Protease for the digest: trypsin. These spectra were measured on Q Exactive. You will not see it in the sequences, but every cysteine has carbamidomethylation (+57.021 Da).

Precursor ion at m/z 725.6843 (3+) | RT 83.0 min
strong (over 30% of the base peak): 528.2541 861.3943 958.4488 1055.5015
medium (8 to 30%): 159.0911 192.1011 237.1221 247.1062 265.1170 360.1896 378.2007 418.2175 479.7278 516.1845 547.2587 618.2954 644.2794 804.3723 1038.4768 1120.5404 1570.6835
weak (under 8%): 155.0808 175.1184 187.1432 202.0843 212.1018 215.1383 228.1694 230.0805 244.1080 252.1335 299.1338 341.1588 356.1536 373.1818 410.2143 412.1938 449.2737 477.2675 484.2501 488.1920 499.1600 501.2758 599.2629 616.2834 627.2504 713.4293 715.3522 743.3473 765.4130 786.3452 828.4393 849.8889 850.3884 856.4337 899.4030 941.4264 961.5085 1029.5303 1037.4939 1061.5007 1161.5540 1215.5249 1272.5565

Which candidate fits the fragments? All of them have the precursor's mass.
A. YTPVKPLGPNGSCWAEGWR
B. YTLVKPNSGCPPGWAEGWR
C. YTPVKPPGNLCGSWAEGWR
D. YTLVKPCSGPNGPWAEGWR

Option B. How many b and y ions does each candidate match? 7 for A, 18 for B, 6 for C and 12 for D.

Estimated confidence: 0.99
Fragment ions: 175.1184 y1 +R; 418.2175 y3 +GW; 547.2587 y4 +E; 618.2954 y5 +A; 804.3723 y6 +W; 861.3943 y7 +G; 958.4488 y8 +P; 479.7278 y8++; 1055.5015 y9 +P; 528.2541 y9++; 1215.5249 y10 +C; 1272.5565 y11 +G; 1570.6835 y14 +PNS; 849.8889 y15++ +K; 265.1170 b2 +YT; 378.2007 b3 +L; 477.2675 b4 +V; 1120.5404 b10; 941.4264 y8-NH3; 1037.4939 y9-H2O; 1038.4768 y9-NH3; 599.2629 y10-H2O++; 247.1062 b2-H2O; 360.1896 b3-H2O; 237.1221 a2; 449.2737 a4; 155.0808 int PG; 187.1432 int TL-CO; 212.1018 int PN; 215.1383 int TL; 228.1694 int VK; 244.1080 int GW; 252.1335 int PPG; 299.1338 int PNS; 341.1588 int PGW; 356.1536 int PNSG; 412.1938 int PGWA; 516.1845 int PNSGC; 159.0911 imm W; 850.3884 y15++ isotope